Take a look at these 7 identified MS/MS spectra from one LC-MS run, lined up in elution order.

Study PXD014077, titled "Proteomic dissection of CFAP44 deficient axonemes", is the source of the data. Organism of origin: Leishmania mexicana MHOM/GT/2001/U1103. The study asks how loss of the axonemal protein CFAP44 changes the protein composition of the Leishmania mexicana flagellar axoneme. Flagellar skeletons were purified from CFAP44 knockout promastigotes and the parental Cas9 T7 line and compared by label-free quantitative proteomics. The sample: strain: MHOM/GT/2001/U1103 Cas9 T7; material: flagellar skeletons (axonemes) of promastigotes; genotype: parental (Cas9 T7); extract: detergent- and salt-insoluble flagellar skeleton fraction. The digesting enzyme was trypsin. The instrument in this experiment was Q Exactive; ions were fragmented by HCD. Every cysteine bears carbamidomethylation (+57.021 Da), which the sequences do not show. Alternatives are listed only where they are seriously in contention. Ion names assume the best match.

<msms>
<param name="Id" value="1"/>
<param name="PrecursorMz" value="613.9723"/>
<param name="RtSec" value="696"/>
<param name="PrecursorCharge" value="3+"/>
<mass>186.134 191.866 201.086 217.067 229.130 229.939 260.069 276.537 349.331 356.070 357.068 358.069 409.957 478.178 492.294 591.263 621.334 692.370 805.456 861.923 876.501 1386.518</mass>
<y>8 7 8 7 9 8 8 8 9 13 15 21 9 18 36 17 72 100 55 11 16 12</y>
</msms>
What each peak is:
* 492.29 = y4
* 621.33 = y5 +E
* 692.37 = y6 +A
* 805.46 = y7 +I
* 876.50 = y8 +A
* 478.18 = b4
* 591.26 = b5 +I
* 229.13 = y2-NH3
* 201.09 = AE internal
Putative peptide: AVCM(ox)IANSTAIAEVFAR
Certainty: 90%
Explained intensity: 71%; Order not fixed by the main ion series: A1-M4, A6-T9, V14-R17

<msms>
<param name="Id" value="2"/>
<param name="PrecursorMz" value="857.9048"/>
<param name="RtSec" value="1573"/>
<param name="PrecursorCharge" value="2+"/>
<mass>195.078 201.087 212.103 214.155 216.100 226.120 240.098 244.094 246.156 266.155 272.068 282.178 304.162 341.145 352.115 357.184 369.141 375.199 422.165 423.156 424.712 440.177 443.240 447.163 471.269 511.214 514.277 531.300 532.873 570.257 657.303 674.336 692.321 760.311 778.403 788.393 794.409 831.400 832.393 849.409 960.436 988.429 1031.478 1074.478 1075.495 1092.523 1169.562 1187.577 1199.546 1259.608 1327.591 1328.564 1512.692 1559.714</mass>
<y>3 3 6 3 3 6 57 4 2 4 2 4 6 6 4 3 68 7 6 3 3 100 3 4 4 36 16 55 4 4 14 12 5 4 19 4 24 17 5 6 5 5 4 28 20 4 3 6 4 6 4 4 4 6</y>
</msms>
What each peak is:
* 304.16 = y2 +ER
* 531.30 = y4 +AR
* 424.71 = y7(2+) +TTD
* 240.10 = b2 +(pyro)-QQ
* 369.14 = b3 +E
* 440.18 = b4 +A
* 511.21 = b5 +A
* 443.24 = y3-NH3
* 514.28 = y4-NH3
* 831.40 = y7-NH3
* 960.44 = y8-NH3
* 1074.48 = y9-NH3
* 352.12 = b3-NH3
* 422.17 = b4-H2O
* 212.10 = a2
* 341.15 = a3
* 201.09 = EA internal
* 216.10 = NE-CO internal
* 244.09 = NE internal
Putative peptide: (pyro)-QQEAAINETTDARER
Certainty: 99%
Explained intensity: 66%; Species: Leishmania mexicana; Order not fixed by the main ion series: Q1-Q2, I6-E8, T9-D11, A12-R13, E14-R15

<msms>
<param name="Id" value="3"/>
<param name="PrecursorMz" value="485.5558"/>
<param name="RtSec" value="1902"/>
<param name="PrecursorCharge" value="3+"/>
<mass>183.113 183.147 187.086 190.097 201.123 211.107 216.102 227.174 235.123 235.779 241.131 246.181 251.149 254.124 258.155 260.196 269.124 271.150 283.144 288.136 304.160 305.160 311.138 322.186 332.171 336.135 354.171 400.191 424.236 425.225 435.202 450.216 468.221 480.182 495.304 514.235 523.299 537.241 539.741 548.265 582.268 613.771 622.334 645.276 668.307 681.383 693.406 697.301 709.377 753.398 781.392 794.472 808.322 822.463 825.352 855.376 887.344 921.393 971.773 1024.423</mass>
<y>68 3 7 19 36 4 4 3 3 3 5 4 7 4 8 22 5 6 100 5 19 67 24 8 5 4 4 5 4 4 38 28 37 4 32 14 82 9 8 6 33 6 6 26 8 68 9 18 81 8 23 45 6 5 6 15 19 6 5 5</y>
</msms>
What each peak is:
* 304.16 = y2 +ER
* 435.20 = y3 +M
* 582.27 = y4 +F
* 697.30 = y5 +D
* 825.35 = y6 +Q
* 613.77 = y9(2+) +MNR
* 808.32 = y6-NH3
* 539.74 = y8-NH3(2+)
* 211.11 = b2-H2O
* 855.38 = b7-H2O
* 201.12 = a2
Putative peptide: EVMNRQDFMER
Certainty: 99%
Explained intensity: 17%; Species: Leishmania mexicana; Order not fixed by the main ion series: E1-V2, M3-R5, E10-R11

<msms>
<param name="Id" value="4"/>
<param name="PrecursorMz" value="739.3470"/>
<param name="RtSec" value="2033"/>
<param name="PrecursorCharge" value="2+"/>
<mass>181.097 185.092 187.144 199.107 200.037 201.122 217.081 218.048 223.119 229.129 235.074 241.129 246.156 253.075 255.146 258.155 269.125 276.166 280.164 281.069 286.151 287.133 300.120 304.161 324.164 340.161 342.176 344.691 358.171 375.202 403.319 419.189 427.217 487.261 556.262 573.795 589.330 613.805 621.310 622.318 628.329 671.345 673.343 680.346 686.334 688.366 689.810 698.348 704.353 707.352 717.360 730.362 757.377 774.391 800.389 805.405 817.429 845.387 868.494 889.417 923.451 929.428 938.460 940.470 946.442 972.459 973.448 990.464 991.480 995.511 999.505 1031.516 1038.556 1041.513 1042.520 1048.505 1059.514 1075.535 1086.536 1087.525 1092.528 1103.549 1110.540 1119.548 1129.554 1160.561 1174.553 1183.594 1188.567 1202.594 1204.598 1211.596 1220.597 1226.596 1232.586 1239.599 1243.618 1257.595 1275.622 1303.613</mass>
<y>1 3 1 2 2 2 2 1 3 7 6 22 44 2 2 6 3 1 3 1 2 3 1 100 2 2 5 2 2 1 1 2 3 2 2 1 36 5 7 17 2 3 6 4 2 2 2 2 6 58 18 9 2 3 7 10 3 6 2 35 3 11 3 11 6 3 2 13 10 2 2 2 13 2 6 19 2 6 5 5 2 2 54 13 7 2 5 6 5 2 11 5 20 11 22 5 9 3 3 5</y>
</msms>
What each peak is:
* 304.16 = y2 +ER
* 419.19 = y3 +D
* 688.37 = y5 +LR
* 817.43 = y6 +E
* 946.44 = y7 +E
* 573.80 = y9(2+) +SL
* 1243.62 = y10 +P
* 622.32 = y10(2+)
* 235.07 = b2 +SM(ox)
* 1059.51 = b9
* 1174.55 = b10 +D
* 286.15 = y2-H2O
* 287.13 = y2-NH3
* 671.35 = y5-NH3
* 800.39 = y6-NH3
* 929.43 = y7-NH3
* 1042.52 = y8-NH3
* 1129.55 = y9-NH3
* 1226.60 = y10-NH3
* 613.81 = y10-NH3(2+)
* 995.51 = b9-CH4SO
* 1041.51 = b9-H2O
* 1110.54 = b10-CH4SO
* 1031.52 = a9
* 707.35 = precursor-CH4SO(2+)
* 427.22 = PSLE internal
* 556.26 = PSLEE internal
Putative peptide: SM(ox)PSLEELRDER
Certainty: 90%
Explained intensity: 41%; Species: Leishmania mexicana; Order not fixed by the main ion series: S1-M2, S4-L5, L8-R9, E11-R12
Another precursor seems to contribute: TRTAGWTDTIEAR, 2+, precursor 739.38. Ions: y2 246.16, b2 258.16, y3 375.20, b5 487.26, y5 589.33, b6 673.34, y6 704.35, b7 774.39, y7 805.41, b8 889.42, b9 990.46, y8 991.48, y9 1048.51, b10 1103.55, y10 1119.55, y11 1220.60, b11 1232.59

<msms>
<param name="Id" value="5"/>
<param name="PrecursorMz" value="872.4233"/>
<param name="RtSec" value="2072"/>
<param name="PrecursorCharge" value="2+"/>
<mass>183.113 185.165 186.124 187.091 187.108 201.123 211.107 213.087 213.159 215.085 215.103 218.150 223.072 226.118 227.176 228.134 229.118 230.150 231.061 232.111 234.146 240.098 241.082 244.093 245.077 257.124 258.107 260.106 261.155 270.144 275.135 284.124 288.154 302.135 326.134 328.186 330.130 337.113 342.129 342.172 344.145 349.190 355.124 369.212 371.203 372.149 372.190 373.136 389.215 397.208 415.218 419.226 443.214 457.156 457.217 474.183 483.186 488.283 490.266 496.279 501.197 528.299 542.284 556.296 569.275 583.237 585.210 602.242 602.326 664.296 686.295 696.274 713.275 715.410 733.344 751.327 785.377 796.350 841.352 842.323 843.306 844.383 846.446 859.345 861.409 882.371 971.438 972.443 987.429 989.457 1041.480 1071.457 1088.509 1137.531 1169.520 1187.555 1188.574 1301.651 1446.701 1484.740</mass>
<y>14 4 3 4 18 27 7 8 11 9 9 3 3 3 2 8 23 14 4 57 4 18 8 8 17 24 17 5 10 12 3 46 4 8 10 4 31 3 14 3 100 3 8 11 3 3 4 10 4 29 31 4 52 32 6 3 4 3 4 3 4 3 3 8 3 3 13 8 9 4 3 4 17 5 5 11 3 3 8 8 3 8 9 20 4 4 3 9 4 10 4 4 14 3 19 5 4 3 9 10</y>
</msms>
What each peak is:
* 234.15 = y2 +SK
* 419.23 = y4 +NA
* 490.27 = y5 +A
* 733.34 = y7 +NE
* 861.41 = y8 +Q
* 989.46 = y9 +Q
* 1484.74 = y14
* 260.11 = b2 +CV
* 288.15 = y3-NH3
* 844.38 = y8-NH3
* 972.44 = y9-NH3
* 232.11 = a2
Putative peptide: CVPADLVQQNEANASK
Certainty: 85%
Explained intensity: 12%; Species: Leishmania mexicana; Order not fixed by the main ion series: C1-V2, P3-V7, N10-E11, N13-A14, S15-K16
Another precursor seems to contribute: IDDVIVTKPDEDQQQ, 2+, precursor 871.93. Ions: b2 229.12, y2 275.14, b3 344.15, b4 443.21, b5 556.30, y7 859.35, y10 1187.56

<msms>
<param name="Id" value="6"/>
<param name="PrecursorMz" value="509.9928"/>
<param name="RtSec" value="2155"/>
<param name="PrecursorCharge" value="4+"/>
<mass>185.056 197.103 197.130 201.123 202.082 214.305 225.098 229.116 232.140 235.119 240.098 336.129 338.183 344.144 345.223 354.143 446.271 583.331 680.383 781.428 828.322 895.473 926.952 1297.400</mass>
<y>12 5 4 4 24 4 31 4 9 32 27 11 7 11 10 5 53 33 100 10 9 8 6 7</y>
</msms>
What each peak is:
* 232.14 = y2 +GR
* 345.22 = y3 +I
* 446.27 = y4 +T
* 583.33 = y5 +H
* 680.38 = y6 +P
* 781.43 = y7 +T
* 895.47 = y8 +N
* 202.08 = b2 +SN
* 185.06 = b2-NH3
* 197.10 = SH-CO internal
* 201.12 = LD-CO internal
* 225.10 = SH internal
* 229.12 = LD internal
* 235.12 = PH internal
* 336.13 = ESH-H2O internal
* 338.18 = SHL internal
* 344.14 = LDD internal
* 354.14 = ESH internal
Putative peptide: SNMESHLDDLNTPHTIGR
Certainty: 90%
Explained intensity: 87%; Species: Leishmania mexicana; Order not fixed by the main ion series: S1-N2, M3-L10, G17-R18

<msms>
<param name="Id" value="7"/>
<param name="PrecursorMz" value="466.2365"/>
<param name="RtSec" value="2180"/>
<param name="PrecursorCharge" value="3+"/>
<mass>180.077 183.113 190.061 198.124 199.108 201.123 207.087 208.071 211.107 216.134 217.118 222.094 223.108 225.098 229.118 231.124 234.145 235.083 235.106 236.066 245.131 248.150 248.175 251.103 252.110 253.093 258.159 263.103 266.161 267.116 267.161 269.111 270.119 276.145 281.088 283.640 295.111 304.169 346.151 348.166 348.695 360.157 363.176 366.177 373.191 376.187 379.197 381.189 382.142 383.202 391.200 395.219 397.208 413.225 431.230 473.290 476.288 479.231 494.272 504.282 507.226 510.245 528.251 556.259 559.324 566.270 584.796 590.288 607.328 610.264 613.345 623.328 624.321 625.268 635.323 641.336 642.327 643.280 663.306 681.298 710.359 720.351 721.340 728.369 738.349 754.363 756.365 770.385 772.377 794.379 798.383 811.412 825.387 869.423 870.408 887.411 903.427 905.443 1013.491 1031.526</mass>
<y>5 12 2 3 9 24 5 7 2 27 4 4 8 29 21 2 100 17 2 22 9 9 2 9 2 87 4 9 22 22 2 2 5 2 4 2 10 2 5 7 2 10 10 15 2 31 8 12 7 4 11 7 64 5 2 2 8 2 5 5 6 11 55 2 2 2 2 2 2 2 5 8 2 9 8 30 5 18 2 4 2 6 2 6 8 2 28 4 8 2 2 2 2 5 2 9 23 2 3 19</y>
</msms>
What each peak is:
* 234.15 = y2 +SK
* 397.21 = y3 +Y
* 199.11 = y3(2+)
* 528.25 = y4 +M
* 903.43 = y7 +FDL
* 1031.53 = y8 +K
* 584.80 = y9(2+) +H
* 229.12 = b2 +ID
* 366.18 = b3 +H
* 494.27 = b4 +K
* 641.34 = b5 +F
* 756.37 = b6 +D
* 216.13 = y2-H2O
* 217.12 = y2-NH3
* 379.20 = y3-H2O
* 211.11 = b2-H2O
* 348.17 = b3-H2O
* 623.33 = b5-H2O
* 738.35 = b6-H2O
* 201.12 = a2
* 613.35 = a5
* 728.37 = a6
* 223.11 = YS-CO internal
* 225.10 = DH-CO internal
* 235.11 = FD-CO internal
* 245.13 = LM internal
* 251.10 = YS internal
* 253.09 = DH internal
* 263.10 = FD internal
* 266.16 = HK internal
* 267.12 = MY-CO internal
* 295.11 = MY internal
* 360.16 = DLM internal
* 376.19 = FDL internal
* 381.19 = DHK internal
* 382.14 = MYS internal
* 391.20 = KFD internal
* 504.28 = KFDL internal
* 507.23 = FDLM internal
Putative peptide: IDHKFDLMYSK
Certainty: 99%
Explained intensity: 73%; Order not fixed by the main ion series: I1-D2, S10-K11